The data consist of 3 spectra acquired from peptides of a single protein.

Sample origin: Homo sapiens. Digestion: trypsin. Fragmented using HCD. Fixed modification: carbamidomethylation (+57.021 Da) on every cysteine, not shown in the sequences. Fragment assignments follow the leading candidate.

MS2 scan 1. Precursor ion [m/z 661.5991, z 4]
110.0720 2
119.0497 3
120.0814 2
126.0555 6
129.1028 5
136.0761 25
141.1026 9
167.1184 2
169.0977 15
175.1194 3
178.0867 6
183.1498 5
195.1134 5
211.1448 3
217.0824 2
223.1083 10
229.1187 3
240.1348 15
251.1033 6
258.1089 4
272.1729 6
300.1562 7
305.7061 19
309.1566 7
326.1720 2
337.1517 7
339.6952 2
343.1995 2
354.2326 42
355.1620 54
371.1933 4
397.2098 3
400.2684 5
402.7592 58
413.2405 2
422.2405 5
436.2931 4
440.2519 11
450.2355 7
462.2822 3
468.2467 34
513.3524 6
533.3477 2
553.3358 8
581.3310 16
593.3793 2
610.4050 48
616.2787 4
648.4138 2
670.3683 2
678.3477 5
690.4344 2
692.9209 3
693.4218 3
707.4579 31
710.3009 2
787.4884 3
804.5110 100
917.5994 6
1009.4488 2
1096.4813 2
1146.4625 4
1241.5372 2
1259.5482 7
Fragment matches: y1+ +R = 175.1194 | y2+ +P = 272.1729 | y3+ +K = 400.2684 | y4+ +L = 513.3524 | y5+ +P = 610.4050 | y5++ = 305.7061 | y6+ +P = 707.4579 | y6++ = 354.2326 | y7+ +P = 804.5110 | y7++ = 402.7592 | y8+ +I = 917.5994 | y13++ = 692.9209 | y13+++ = 462.2822 | b2+ +YS = 251.1033 | b6+ = 710.3009 | b10+ = 1146.4625 | b11+ +L = 1259.5482 | y5-NH3+ = 593.3793 | y6-NH3+ = 690.4344 | y7-NH3+ = 787.4884 | b11-H2O+ = 1241.5372 | a2+ = 223.1083 | PA-CO internal = 141.1026 | PP-CO internal = 167.1184 | PA internal = 169.0977 | LP-CO internal = 183.1498 | PP internal = 195.1134 | LP internal = 211.1448 | DT internal = 217.0824 | DL internal = 229.1187 | PAA internal = 240.1348 | AAD internal = 258.1089 | ADL internal = 300.1562 | PAAD internal = 355.1620 | AADL internal = 371.1933 | ADLI internal = 413.2405 | PPLK internal = 436.2931 | PAADL internal = 468.2467 | PPPLK internal = 533.3477 | PAADLI internal = 581.3310 | immonium Y = 136.0761 | y13++ isotope = 693.4218
Possible identities:
1. YSDDTKYTDGLPAADLIPPPLKPR [99%]

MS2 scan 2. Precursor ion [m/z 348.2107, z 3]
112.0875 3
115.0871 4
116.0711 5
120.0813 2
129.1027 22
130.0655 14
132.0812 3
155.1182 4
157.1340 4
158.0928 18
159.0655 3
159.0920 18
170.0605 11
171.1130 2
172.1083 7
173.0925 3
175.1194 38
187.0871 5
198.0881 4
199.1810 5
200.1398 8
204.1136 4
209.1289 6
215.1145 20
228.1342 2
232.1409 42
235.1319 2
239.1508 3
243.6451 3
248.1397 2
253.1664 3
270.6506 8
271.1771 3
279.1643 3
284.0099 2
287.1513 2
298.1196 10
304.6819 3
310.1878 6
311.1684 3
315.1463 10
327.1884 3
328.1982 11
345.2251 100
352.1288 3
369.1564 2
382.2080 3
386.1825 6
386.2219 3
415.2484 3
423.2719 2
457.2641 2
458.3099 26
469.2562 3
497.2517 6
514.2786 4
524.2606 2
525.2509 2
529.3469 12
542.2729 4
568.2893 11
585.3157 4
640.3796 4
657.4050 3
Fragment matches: y1+ +R = 175.1194 | y2+ +G = 232.1409 | y3+ +L = 345.2251 | y4+ +L = 458.3099 | y5+ +A = 529.3469 | y6+ +Q = 657.4050 | b2+ +AK = 200.1398 | b3+ +W = 386.2219 | b4+ +Q = 514.2786 | b5+ +A = 585.3157 | y1-NH3+ = 158.0928 | y2-NH3+ = 215.1145 | y3-NH3+ = 328.1982 | y6-NH3+ = 640.3796 | b4-NH3+ = 497.2517 | b5-NH3+ = 568.2893 | LG internal = 171.1130 | WQ-CO internal = 287.1513 | WQ internal = 315.1463 | WQA internal = 386.1825 | immonium R-NH3 = 112.0875 | immonium W = 159.0920
Possible identities:
1. AKWQALLGR [98%]

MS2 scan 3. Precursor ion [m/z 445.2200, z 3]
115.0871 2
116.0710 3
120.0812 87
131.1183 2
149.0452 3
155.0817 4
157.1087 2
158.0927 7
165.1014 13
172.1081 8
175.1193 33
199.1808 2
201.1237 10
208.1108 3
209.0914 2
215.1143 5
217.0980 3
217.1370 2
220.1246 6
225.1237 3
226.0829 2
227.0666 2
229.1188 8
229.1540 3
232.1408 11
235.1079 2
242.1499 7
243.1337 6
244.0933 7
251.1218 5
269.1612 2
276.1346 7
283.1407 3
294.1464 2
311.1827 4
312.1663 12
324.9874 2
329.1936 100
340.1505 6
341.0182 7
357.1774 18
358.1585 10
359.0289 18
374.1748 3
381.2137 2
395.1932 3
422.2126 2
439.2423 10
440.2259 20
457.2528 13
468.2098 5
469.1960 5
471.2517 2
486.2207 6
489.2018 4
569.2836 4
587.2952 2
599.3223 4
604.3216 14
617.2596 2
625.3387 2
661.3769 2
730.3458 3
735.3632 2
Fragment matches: y1+ +R = 175.1193 | y2+ +G = 232.1408 | y3+ +P = 329.1936 | y3++ = 165.1014 | y4+ +Q = 457.2528 | y5+ +F = 604.3216 | y6+ +M = 735.3632 | b2+ +IQ = 242.1499 | b3+ +D = 357.1774 | b6+ +LEM = 730.3458 | y1-H2O+ = 157.1087 | y1-NH3+ = 158.0927 | y2-NH3+ = 215.1143 | y3-H2O+ = 311.1827 | y3-NH3+ = 312.1663 | y4-H2O+ = 439.2423 | y4-NH3+ = 440.2259 | y5-NH3+ = 587.2952 | b2-NH3+ = 225.1237 | b3-NH3+ = 340.1505 | PG internal = 155.0817 | DL-CO internal = 201.1237 | DL internal = 229.1188 | LE internal = 243.1337 | QD internal = 244.0933 | FQ internal = 276.1346 | QPG internal = 283.1407 | DLE internal = 358.1585 | LEM internal = 374.1748 | QDLE internal = 486.2207 | DLEM internal = 489.2018 | immonium F = 120.0812
Possible identities:
1. IQDLEMFQPGR [90%]

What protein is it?
Interleukin-17 receptor A (IL17RA, Q96F46).

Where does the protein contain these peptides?
YSDDTKYTDGLPAADLIPPPLKPR (355-378), AKWQALLGR (453-461), IQDLEMFQPGR (536-546).

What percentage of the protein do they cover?
5% coverage, from 44 of 866 residues.